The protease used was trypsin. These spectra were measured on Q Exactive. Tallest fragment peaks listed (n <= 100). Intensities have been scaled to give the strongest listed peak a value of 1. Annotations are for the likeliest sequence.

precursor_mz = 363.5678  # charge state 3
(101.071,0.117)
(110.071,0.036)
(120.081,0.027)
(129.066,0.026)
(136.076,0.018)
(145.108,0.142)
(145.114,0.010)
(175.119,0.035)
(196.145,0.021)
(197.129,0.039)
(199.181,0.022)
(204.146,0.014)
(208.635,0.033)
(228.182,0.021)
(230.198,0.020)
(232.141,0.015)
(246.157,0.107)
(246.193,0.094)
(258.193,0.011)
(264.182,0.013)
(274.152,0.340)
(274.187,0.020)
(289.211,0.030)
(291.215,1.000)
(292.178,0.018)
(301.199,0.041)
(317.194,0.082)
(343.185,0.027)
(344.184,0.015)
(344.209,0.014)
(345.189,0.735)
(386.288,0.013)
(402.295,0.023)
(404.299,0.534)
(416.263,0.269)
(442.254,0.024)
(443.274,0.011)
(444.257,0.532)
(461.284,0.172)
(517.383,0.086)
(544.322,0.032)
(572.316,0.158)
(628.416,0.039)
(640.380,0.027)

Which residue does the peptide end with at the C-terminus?
The residue is lysine (K).

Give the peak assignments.
101.071 imm Q, 145.108 tag ion, 246.157 a1, 274.152 b1, 274.187 y1-NH3, 291.215 y1, 317.194 a2, 345.189 b2, 386.288 y2-H2O, 404.299 y2, 416.263 a3, 444.257 b3, 517.383 y3, 544.322 a4, 572.316 b4, 628.416 y4-NH3

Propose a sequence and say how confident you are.
(itraq4)-EAVQLLK(itraq4) (98%)

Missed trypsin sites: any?
No missed sites.

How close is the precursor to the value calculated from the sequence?
By calculation the m/z is 363.5688, which means an error of -2.7 ppm.